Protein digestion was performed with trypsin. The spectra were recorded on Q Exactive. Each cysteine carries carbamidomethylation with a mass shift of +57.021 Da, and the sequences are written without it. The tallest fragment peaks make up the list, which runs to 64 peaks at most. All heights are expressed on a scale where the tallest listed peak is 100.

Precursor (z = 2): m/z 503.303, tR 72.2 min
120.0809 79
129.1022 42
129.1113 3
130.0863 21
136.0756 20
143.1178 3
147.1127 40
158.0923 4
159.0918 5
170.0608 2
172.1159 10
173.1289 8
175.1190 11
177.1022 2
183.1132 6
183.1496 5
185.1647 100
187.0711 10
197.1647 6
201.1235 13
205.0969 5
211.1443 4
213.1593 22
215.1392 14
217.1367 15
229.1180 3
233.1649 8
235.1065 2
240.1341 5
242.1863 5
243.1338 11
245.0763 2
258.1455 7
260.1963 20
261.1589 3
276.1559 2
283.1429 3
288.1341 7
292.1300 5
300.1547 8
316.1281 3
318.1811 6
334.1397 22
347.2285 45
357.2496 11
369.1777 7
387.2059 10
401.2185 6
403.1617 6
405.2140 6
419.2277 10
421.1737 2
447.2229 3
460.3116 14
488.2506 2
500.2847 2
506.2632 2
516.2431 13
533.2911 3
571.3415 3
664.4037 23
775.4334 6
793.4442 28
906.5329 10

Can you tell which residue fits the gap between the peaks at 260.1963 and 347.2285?
Taking the difference yields 87.0322, in agreement with serine (S), residue mass 87.0320.

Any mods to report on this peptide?
None.

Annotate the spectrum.
147.11: y1
260.20: y2
347.23: y3
460.31: y4
664.40: y6
793.44: y7
906.53: y8
213.16: b2
129.10: y1-H2O
130.09: y1-NH3
242.19: y2-H2O
775.43: y7-H2O
185.16: a2
173.13: internal-IS-CO
177.10: internal-GF-CO
183.11: internal-IS-H2O
187.07: internal-EG
201.12: internal-IS
205.10: internal-GF
215.14: internal-LE-CO
233.16: internal-FI-CO
243.13: internal-LE
261.16: internal-FI
300.15: internal-LEG
316.13: internal-EGF-H2O
318.18: internal-GFI
334.14: internal-EGF
405.21: internal-GFIS
447.22: internal-LEGF
120.08: F immonium

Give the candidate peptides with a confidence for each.
VLEGFISLK
Probability correct: 99%
Runners-up: none

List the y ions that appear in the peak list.
y1, y2, y3, y4, y6, y7 and y8.